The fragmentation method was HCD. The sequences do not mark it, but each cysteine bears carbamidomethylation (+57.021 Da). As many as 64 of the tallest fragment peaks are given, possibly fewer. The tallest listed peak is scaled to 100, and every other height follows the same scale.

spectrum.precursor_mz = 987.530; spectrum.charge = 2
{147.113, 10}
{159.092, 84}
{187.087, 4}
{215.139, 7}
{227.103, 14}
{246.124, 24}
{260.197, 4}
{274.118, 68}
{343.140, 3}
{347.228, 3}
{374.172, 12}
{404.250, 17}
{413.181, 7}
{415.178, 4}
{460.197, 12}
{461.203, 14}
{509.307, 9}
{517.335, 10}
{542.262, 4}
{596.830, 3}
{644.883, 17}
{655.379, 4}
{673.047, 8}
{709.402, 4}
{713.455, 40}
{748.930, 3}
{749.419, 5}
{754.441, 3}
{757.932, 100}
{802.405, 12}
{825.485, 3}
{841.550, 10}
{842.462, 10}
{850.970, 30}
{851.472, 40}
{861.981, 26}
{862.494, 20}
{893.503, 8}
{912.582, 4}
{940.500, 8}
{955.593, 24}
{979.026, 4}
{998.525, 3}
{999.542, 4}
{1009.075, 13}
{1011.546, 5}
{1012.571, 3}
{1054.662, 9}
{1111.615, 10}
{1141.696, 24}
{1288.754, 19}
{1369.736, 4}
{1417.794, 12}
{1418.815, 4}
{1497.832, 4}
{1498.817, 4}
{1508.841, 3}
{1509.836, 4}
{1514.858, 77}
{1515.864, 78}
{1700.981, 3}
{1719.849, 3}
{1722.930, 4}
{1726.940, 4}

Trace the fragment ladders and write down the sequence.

Taking the precursor at m/z 987.530 with its charge of 2+, we get a neutral mass of 1973.045 Da.

y series, reading in from the C-terminus, initial value water plus a proton (19.018):
y1 147.113: +128.095 = K
y2 260.197: +113.084 = L/I
y3 347.228: +87.031 = S
y4 404.250: +57.022 = G
y5 517.335: +113.085 = L/I
y7 713.455: +196.120 = perhaps P + V (order unknown)
y8 841.550: +128.095 = K
y9 955.593: +114.043 = N
y10 1054.662: +99.069 = V
y11 1141.696: +87.034 = S
y12 1288.754: +147.058 = F
y13 1417.794: +129.040 = E
y14 1514.858: +97.064 = P
From the final y ion to the full peptide (MH+): 459.19 = a gap that this step does not resolve

Start at 1.007 (a proton) and follow the b series from the N-terminus:
b2 274.118: +273.111 = perhaps C(+57.02) + L/I, or S + W (order unknown)
b3 460.197: +186.079 = W

Sequence with mass gaps: {273.111}WPEFSVNK{196.120}LGSLK. L is written for L/I.

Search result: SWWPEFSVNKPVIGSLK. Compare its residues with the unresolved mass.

273.111: SW, 273.111 by calculation
196.120: PV, 196.121 by calculation
Calculated mass 1973.041 Da; observed 1973.045 Da.

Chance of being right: 99%
Explained peaks:
y1 147.11
Imm-W 159.09
internal PE 227.10
a2 246.12
y2 260.20
b2 274.12
y3 347.23
internal PEF 374.17
y4 404.25
internal WPE 413.18
b3 460.20
internal PEFS 461.20
y5 517.34
y12²⁺ 644.88
y13²⁺ 709.40
y7 713.46
y14-H2O²⁺ 748.93
y14-NH3²⁺ 749.42
y14²⁺ 757.93
y8 841.55
y15-NH3²⁺ 842.46
y15²⁺ 850.97
y15²⁺ isotope 851.47
y9 955.59
y10 1054.66
y11 1141.70
y12 1288.75
y13 1417.79
y14-NH3 1497.83
y14 1514.86
y14 isotope 1515.86